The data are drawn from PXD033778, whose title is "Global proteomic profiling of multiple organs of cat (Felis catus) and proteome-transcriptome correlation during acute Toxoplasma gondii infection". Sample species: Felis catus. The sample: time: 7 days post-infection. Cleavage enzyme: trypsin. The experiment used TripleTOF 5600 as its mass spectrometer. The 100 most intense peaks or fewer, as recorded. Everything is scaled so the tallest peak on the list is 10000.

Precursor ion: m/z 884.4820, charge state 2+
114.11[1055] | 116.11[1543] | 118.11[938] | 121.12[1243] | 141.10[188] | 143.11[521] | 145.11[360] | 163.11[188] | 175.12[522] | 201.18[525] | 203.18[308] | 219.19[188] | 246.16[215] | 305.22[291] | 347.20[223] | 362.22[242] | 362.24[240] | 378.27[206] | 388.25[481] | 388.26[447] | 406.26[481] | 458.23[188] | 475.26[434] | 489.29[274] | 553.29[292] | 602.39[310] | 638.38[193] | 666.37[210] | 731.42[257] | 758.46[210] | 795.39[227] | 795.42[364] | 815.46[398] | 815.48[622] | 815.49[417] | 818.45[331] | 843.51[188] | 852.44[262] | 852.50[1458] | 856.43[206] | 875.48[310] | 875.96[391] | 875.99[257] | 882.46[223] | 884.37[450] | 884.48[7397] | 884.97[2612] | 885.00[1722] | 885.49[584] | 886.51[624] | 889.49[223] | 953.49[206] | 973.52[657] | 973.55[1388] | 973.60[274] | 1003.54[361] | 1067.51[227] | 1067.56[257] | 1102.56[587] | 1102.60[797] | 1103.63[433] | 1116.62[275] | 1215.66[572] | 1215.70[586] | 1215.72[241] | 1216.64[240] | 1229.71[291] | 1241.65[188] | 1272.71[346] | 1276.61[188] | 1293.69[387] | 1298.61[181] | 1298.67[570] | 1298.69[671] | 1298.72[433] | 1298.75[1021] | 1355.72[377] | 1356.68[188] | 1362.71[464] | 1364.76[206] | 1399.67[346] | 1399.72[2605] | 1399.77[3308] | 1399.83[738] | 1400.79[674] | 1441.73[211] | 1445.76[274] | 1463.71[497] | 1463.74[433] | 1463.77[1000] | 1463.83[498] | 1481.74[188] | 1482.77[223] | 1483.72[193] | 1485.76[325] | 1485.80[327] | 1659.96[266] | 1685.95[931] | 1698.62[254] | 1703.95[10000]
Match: (itraq8)-TM(ox)LESAGGLIQTAR
Match confidence: very strong
Molecular formula: C67[13C]7H130N21[15N]O25S
Monoisotopic mass: 1766.9503 Da
Mass error: -0.5 ppm
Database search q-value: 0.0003
Protein: Talin 1 (TLN1, A0ABI7X3Y4)
Protein's organism: Felis catus
Stretches of unproven order: none
Marked peaks: 884.48: precursor 2+; 116.11: reporter; 973.55: y10; 121.12: reporter; 114.11: reporter; 118.11: reporter; 1102.60: y11; 886.51: y9; 815.48: y8; 1215.66: y12; 175.12: y1; 406.26: b1; 1362.71: y13; 475.26: y4; 1298.72: y13-CH4SO; 875.96: precursor-NH3 2+; 1293.69: b10; 795.42: b4; 1003.54: b8-CH4SO; 602.39: b3-CH4SO; 875.48: precursor-H2O 2+; 553.29: b2; 1229.71: b10-CH4SO; 1116.62: b9-CH4SO; 875.99: precursor-H2O 2+ 13C; 1067.51: b8; 882.46: b5; 347.20: y3; 246.16: y2; 666.37: b3; 758.46: y7; 378.27: a1; 953.49: b6; 638.38: a3; 458.23: y4-NH3